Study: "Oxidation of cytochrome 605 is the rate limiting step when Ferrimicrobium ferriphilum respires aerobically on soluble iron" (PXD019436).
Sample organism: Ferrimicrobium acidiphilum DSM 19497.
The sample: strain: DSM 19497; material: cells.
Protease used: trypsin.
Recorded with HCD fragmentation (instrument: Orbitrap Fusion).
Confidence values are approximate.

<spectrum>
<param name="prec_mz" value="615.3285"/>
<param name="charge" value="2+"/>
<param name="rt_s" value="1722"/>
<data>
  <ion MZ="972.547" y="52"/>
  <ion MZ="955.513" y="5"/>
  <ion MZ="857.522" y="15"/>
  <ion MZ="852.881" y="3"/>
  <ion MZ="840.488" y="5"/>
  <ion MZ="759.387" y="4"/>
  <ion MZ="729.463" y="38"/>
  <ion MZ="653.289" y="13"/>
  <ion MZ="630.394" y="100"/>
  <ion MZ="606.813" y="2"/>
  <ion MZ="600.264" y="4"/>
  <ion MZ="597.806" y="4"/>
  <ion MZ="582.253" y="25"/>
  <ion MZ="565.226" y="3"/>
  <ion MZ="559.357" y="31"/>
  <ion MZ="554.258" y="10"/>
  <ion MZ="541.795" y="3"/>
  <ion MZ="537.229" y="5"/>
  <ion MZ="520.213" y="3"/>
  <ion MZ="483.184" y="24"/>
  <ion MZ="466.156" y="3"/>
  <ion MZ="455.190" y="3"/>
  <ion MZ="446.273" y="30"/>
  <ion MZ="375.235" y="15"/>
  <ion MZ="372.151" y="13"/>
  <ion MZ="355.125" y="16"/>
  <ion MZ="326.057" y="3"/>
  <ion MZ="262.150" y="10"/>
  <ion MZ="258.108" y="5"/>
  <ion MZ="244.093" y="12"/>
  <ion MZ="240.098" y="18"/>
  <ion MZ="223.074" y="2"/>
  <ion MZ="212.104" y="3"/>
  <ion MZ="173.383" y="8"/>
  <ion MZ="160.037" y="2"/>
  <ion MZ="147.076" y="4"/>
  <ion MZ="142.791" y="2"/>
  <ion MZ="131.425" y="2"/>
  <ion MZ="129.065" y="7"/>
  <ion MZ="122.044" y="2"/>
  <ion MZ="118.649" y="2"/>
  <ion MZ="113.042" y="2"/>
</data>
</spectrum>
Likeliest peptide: EQDQVALALSR
Assignment confidence: secure, 99%
Elemental formula: C51H88N16O19
Precursor mass error: +1.0 ppm
Explained intensity: 85%
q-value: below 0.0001
Protein: Mycothiol S-conjugate amidase (mca2, A0A0D8FY75)
Protein positions: 73-83
Organism: Ferrimicrobium acidiphilum
Precursor neutral mass: 1228.642 Da
Annotated peaks: b2-H2O+ 240.098, internal QD 244.093, b2+ 258.108, y2+ 262.150, b3-H2O+ 355.125, internal QDQ 372.151, y3+ 375.235, y4+ 446.273, b4-H2O+ 483.184, y5+ 559.357, b5-H2O+ 582.253, b5+ 600.264, p-NH3++ 606.813, y6+ 630.394, b6-H2O+ 653.289, y7+ 729.463, y8-NH3+ 840.488, y8+ 857.522, y9-NH3+ 955.513, y9+ 972.547